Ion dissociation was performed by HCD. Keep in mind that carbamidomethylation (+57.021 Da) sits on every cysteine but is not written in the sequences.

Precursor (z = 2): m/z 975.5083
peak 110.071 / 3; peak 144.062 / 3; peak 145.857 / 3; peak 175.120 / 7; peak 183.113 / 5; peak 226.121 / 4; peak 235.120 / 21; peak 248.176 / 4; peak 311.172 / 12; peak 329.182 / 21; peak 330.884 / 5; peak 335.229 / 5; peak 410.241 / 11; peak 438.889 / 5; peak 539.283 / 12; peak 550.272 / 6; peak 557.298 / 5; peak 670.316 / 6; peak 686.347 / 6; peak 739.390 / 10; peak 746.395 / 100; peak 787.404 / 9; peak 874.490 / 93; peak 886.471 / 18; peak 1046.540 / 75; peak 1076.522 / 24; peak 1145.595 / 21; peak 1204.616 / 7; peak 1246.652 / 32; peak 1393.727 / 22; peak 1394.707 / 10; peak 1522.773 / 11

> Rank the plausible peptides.
VGATVEFTVGDKPVNNFR, probability 99%

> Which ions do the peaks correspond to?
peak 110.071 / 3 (unassigned); peak 144.062 / 3 (unassigned); peak 145.857 / 3 (unassigned); peak 175.120 / 7 (y1); peak 183.113 / 5 (unassigned); peak 226.121 / 4 (unassigned); peak 235.120 / 21 (unassigned); peak 248.176 / 4 (unassigned); peak 311.172 / 12 (b4-H2O); peak 329.182 / 21 (b4); peak 330.884 / 5 (unassigned); peak 335.229 / 5 (unassigned); peak 410.241 / 11 (b5-H2O); peak 438.889 / 5 (unassigned); peak 539.283 / 12 (b6-H2O); peak 550.272 / 6 (y4); peak 557.298 / 5 (b6); peak 670.316 / 6 (unassigned); peak 686.347 / 6 (b7-H2O); peak 739.390 / 10 (unassigned); peak 746.395 / 100 (y6); peak 787.404 / 9 (b8-H2O); peak 874.490 / 93 (y7); peak 886.471 / 18 (b9-H2O); peak 1046.540 / 75 (y9); peak 1076.522 / 24 (b11); peak 1145.595 / 21 (y10); peak 1204.616 / 7 (b12); peak 1246.652 / 32 (y11); peak 1393.727 / 22 (y12); peak 1394.707 / 10 (unassigned); peak 1522.773 / 11 (y13)

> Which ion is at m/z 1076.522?
The peak at m/z 1076.522 is b11: the first 11 residues (VGATVEFTVGD), charge 1+.

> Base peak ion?
The ion y6 gives the peak at m/z 746.395; it corresponds to the last 6 residues (PVNNFR), charge 1+.

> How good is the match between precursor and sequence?
We calculate m/z 975.5076, so the error is +0.7 ppm.